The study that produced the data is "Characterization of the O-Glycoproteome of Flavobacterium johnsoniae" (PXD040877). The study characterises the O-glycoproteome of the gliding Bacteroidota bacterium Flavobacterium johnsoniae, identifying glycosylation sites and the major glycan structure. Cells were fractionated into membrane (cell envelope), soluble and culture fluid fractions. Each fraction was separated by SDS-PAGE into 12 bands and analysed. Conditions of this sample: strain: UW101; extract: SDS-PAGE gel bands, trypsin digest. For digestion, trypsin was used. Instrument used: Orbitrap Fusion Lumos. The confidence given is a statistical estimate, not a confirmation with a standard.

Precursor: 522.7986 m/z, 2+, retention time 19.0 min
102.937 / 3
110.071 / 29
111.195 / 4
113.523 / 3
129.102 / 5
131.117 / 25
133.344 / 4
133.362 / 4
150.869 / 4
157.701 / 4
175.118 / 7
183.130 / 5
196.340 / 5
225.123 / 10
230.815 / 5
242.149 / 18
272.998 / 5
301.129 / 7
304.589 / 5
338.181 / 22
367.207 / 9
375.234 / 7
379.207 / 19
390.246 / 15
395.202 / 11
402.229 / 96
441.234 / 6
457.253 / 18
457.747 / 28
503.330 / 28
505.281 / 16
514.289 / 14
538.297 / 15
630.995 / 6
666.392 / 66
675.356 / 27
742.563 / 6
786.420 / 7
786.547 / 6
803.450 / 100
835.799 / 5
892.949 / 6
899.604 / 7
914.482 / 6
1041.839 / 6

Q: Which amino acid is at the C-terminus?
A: Lysine (K).

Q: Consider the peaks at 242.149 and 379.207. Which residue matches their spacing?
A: That is a gap of 137.058, so it matches histidine (H) (residue mass 137.059).

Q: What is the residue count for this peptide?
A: 8 residues in total.

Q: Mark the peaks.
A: 390.246 y3, 503.330 y4, 666.392 y5, 803.450 y6, 402.229 y6^2, 242.149 b2, 379.207 b3, 129.102 y1-18, 786.420 y6-17, 914.482 y7-17, 457.253 y7-18^2, 457.747 y7-17^2, 225.123 b2-17, 441.234 b7-17^2, 514.289 p-17^2, 301.129 int HY, 110.071 imm H

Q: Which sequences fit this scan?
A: IQHYISRK, very high, 98%

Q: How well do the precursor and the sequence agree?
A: The theoretical value, m/z 522.8011, yields a relative error of -4.7 ppm.